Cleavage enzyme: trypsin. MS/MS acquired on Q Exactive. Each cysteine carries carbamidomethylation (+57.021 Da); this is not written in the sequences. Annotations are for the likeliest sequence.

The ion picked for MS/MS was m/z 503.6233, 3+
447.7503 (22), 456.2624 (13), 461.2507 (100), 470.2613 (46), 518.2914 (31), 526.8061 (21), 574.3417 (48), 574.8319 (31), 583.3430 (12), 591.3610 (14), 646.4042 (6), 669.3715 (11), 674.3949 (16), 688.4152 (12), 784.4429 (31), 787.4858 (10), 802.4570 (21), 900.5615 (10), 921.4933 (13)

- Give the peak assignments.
  461.2507: b4-NH3+
470.2613: b8++
518.2914: b9-NH3++
526.8061: b9++
574.8319: b10-NH3++
583.3430: b10++
591.3610: b5+
674.3949: int. PNHILV
688.4152: b6+
784.4429: b7-H2O+
802.4570: b7+

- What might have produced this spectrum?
  QHVIIPNHILVPE [near certain, 99%]

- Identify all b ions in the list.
  b5, b6, b7, b8, b9 and b10.

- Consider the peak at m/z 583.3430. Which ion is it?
  m/z 583.3430 is labelled b10++, which refers to the first 10 residues (QHVIIPNHIL), charge 2+.

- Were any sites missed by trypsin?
  The peptide contains none.